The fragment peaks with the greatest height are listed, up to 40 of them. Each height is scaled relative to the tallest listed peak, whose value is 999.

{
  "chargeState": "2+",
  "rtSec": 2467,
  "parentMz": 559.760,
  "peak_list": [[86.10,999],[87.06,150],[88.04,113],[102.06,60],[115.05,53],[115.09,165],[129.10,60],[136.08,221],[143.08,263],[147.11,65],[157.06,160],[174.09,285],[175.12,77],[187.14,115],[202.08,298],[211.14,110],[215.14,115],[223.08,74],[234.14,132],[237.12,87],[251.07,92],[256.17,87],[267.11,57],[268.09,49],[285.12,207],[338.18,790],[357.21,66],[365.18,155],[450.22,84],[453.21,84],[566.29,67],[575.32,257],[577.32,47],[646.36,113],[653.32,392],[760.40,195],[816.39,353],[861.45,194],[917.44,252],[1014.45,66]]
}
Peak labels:
| m/z | ion |
|---|---|
| 175.12 | y1 +R |
| 338.18 | y2 +Y |
| 453.21 | y3 +D |
| 566.29 | y4 +L |
| 653.32 | y5 +S |
| 816.39 | y6 +Y |
| 917.44 | y7 +T |
| 202.08 | b2 +NS |
| 450.22 | y7-H2O²⁺ |
| 285.12 | b3-H2O |
| 87.06 | a1 |
| 174.09 | a2 |
| 86.10 | immonium L/I |
| 88.04 | immonium D |
| 136.08 | immonium Y |
Assignment: NSTYSLDYR
Certainty: confident
Not ruled out: -
Modifications: none; Chemical formula: C48H71N13O18; Theoretical neutral mass: 1117.5040 Da; Share of listed intensity explained: 61%; Backbone bonds with an ion: 7 of 8; Measured neutral mass: 1117.505 Da; Residues the ladder does not order: N1-S2
Further peaks fit a co-eluting peptide: AALTNAPIMSK (2+), giving b2 143.08, y1 147.11, y2 234.14, b3 256.17, b4 357.21, y3 365.18, y5 575.32, y6 646.36, y7 760.40, y8 861.45

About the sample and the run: Sample organism: Porites lobata. Digestion: trypsin. The mass spectrometer used was Q Exactive, with HCD as the fragmentation method.